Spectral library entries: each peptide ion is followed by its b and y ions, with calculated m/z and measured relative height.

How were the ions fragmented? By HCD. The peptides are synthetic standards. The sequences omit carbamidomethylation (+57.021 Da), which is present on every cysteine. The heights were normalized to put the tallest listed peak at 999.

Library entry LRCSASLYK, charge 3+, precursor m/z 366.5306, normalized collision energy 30
MZ: 310.1761, relInt: 999, id: y2
MZ: 510.2922, relInt: 569, id: y4
MZ: 147.1128, relInt: 517, id: y1
MZ: 517.2551, relInt: 491, id: b4
MZ: 270.1924, relInt: 202, id: b2
MZ: 423.2602, relInt: 195, id: y3
MZ: 588.2922, relInt: 181, id: b5
MZ: 675.3243, relInt: 139, id: b6
MZ: 430.2231, relInt: 138, id: b3
MZ: 581.3293, relInt: 95, id: y5
MZ: 492.7502, relInt: 59, id: y8 2+
MZ: 259.1312, relInt: 41, id: b4 2+
MZ: 255.6497, relInt: 18, id: y4 2+
MZ: 668.3614, relInt: 17, id: y6
MZ: 294.6497, relInt: 14, id: b5 2+
MZ: 215.6152, relInt: 13, id: b3 2+

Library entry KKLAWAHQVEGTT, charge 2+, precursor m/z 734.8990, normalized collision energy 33
MZ: 596.3353, relInt: 999, id: b10 2+
MZ: 482.2798, relInt: 921, id: b8 2+
MZ: 835.4937, relInt: 695, id: b7
MZ: 257.1972, relInt: 650, id: b2
MZ: 531.8140, relInt: 603, id: b9 2+
MZ: 675.3699, relInt: 547, id: b12 2+
MZ: 963.5523, relInt: 446, id: b8
MZ: 771.3632, relInt: 425, id: y7
MZ: 120.0655, relInt: 421, id: y1
MZ: 624.8460, relInt: 411, id: b11 2+
MZ: 1062.6207, relInt: 394, id: b9
MZ: 1099.5167, relInt: 347, id: y10
MZ: 698.4348, relInt: 324, id: b6
MZ: 221.1132, relInt: 322, id: y2
MZ: 370.2813, relInt: 322, id: b3
MZ: 441.3184, relInt: 293, id: b4
MZ: 627.3977, relInt: 293, id: b5
MZ: 842.4003, relInt: 263, id: y8
MZ: 1212.6007, relInt: 244, id: y11
MZ: 1028.4796, relInt: 233, id: y9
MZ: 634.3043, relInt: 197, id: y6
MZ: 1191.6633, relInt: 163, id: b10
MZ: 407.1772, relInt: 159, id: y4
MZ: 1248.6848, relInt: 148, id: b11

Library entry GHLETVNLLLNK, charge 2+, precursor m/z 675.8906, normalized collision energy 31
MZ: 195.0876, relInt: 999, id: b2
MZ: 1156.6936, relInt: 560, id: y10
MZ: 308.1717, relInt: 487, id: b3
MZ: 1043.6095, relInt: 435, id: y9
MZ: 261.1557, relInt: 286, id: y2
MZ: 977.5414, relInt: 225, id: b9
MZ: 147.1128, relInt: 223, id: y1
MZ: 864.4574, relInt: 210, id: b8
MZ: 437.2143, relInt: 198, id: b4
MZ: 914.5670, relInt: 191, id: y8
MZ: 374.2398, relInt: 167, id: y3
MZ: 751.3734, relInt: 123, id: b7
MZ: 813.5193, relInt: 100, id: y7
MZ: 538.2620, relInt: 96, id: b5
MZ: 1090.6255, relInt: 94, id: b10
MZ: 487.3239, relInt: 77, id: y4
MZ: 376.1903, relInt: 76, id: b7 2+
MZ: 637.3304, relInt: 67, id: b6
MZ: 714.4509, relInt: 42, id: y6

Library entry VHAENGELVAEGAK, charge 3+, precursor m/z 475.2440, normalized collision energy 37
MZ: 475.2511, relInt: 999, id: y5
MZ: 574.3195, relInt: 537, id: y6
MZ: 275.1714, relInt: 485, id: y3
MZ: 737.3213, relInt: 384, id: b7
MZ: 237.1346, relInt: 370, id: b2
MZ: 608.2787, relInt: 277, id: b6
MZ: 404.2140, relInt: 250, id: y4
MZ: 687.4036, relInt: 236, id: y7
MZ: 308.1717, relInt: 229, id: b3
MZ: 147.1128, relInt: 206, id: y1
MZ: 437.2143, relInt: 145, id: b4
MZ: 218.1499, relInt: 121, id: y2
MZ: 850.4053, relInt: 89, id: b8
MZ: 551.2573, relInt: 85, id: b5
MZ: 287.6634, relInt: 15, id: y6 2+
MZ: 304.6430, relInt: 13, id: b6 2+
MZ: 816.4462, relInt: 12, id: y8
MZ: 276.1323, relInt: 12, id: b5 2+
MZ: 369.1643, relInt: 8, id: b7 2+

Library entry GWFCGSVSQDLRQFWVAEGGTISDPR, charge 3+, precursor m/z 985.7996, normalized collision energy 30
MZ: 272.1717, relInt: 999, id: y2
MZ: 244.1080, relInt: 207, id: b2
MZ: 1002.4850, relInt: 134, id: y10
MZ: 802.4053, relInt: 107, id: y8
MZ: 931.4479, relInt: 78, id: y9
MZ: 1203.0958, relInt: 72, id: y22 2+
MZ: 1101.5535, relInt: 61, id: y11
MZ: 175.1190, relInt: 60, id: y1
MZ: 1283.1112, relInt: 55, id: y23 2+
MZ: 1081.5349, relInt: 50, id: y19 2+
MZ: 916.4761, relInt: 48, id: y16 2+
MZ: 391.1765, relInt: 48, id: b3
MZ: 745.3839, relInt: 34, id: y7
MZ: 1287.6328, relInt: 30, id: y12
MZ: 1356.6454, relInt: 30, id: y24 2+
MZ: 1131.0691, relInt: 25, id: y20 2+
MZ: 1174.5851, relInt: 25, id: y21 2+
MZ: 859.9341, relInt: 21, id: y15 2+
MZ: 688.3624, relInt: 10, id: y6
MZ: 927.9227, relInt: 10, id: b15 2+
MZ: 587.3148, relInt: 9, id: y5
MZ: 474.2307, relInt: 9, id: y4
MZ: 794.3290, relInt: 9, id: b7
MZ: 695.2606, relInt: 8, id: b6
MZ: 973.9896, relInt: 8, id: y17 2+
MZ: 551.2071, relInt: 7, id: b4
MZ: 834.8830, relInt: 7, id: b14 2+
MZ: 761.3488, relInt: 7, id: b13 2+
MZ: 373.1956, relInt: 4, id: y7 2+

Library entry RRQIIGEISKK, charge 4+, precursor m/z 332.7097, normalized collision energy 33
MZ: 427.2538, relInt: 999, id: b7 2+
MZ: 362.7325, relInt: 883, id: b6 2+
MZ: 147.1128, relInt: 731, id: y1
MZ: 362.2398, relInt: 573, id: y3
MZ: 221.1342, relInt: 519, id: y6 3+
MZ: 221.1377, relInt: 519, id: b3 2+
MZ: 277.6797, relInt: 372, id: b4 2+
MZ: 159.1128, relInt: 328, id: y4 3+
MZ: 275.2078, relInt: 181, id: y2
MZ: 334.2217, relInt: 176, id: b5 2+
MZ: 475.3239, relInt: 83, id: y4
MZ: 157.1084, relInt: 71, id: b2 2+
MZ: 313.2095, relInt: 70, id: b2
MZ: 724.4576, relInt: 67, id: b6
MZ: 554.3521, relInt: 49, id: b4
MZ: 181.6235, relInt: 47, id: y3 2+
MZ: 853.5002, relInt: 45, id: b7
MZ: 661.3879, relInt: 33, id: y6